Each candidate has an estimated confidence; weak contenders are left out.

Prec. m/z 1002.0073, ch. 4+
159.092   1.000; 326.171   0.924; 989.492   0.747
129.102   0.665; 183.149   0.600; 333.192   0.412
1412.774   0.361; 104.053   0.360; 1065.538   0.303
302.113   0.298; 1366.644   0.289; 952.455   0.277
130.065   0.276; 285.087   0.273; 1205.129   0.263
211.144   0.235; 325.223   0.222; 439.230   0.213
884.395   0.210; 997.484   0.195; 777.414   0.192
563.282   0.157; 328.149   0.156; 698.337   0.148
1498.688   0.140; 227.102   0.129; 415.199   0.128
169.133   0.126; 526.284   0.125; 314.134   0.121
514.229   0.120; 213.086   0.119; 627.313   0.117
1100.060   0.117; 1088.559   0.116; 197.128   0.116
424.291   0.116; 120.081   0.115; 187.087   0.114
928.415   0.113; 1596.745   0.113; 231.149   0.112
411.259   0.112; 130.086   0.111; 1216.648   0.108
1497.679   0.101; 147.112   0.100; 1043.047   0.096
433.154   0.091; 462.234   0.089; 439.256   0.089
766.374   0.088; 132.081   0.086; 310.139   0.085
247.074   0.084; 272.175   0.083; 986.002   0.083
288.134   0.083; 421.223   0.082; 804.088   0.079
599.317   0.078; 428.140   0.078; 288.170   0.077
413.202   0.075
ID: KYFPETWIWDMVPLDLSGDGELPVKVPDTITEWK
Conf.: 0.99
Runners-up: n/a
Formula: C189H278N40O54S; Theoretical neutral mass: 4003.9958 Da; Mass error: +1.1 ppm; Share of listed intensity explained: 83%; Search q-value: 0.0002
Explained peaks: 159.092 -> W immonium | 326.171 -> internal PLD | 989.492 -> y8 | 129.102 -> y1-H2O | 183.149 -> internal PL-CO | 333.192 -> y2 | 1412.774 -> y12 | 104.053 -> M immonium | 1065.538 -> b8 | 302.113 -> internal WD | 1366.644 -> b10 | 952.455 -> b7 | 1205.129 -> y22++ | 211.144 -> internal PL | 325.223 -> internal PVK | 439.230 -> b3 | 777.414 -> y6 | 563.282 -> y4 | 328.149 -> internal PET | 1498.688 -> b11 13C | 227.102 -> internal PE | 415.199 -> internal IWD | 169.133 -> internal VP-CO | 526.284 -> internal PLDLS | 314.134 -> internal PDT | 514.229 -> internal PETW | 213.086 -> internal PD | 627.313 -> internal PETWI | 1100.060 -> y20++ | 1088.559 -> y9 | 197.128 -> internal VP | 424.291 -> internal PVKV | 120.081 -> F immonium | 1596.745 -> b12 | 130.086 -> y1-NH3 | 1216.648 -> y10 | 1497.679 -> b11 | 147.112 -> y1 | 433.154 -> internal WDM | 462.234 -> y3 | 439.256 -> internal PLDL | 766.374 -> b6 | 310.139 -> internal PET-H2O | 247.074 -> internal DM | 986.002 -> y18++ | 288.134 -> internal TW | 421.223 -> b3-H2O | 413.202 -> internal VPDT

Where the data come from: Origin (species): Rattus norvegicus. Conditions of this sample: method: nanoLC-MS/MS, data-dependent acquisition, label-free. The peptides result from digestion with trypsin.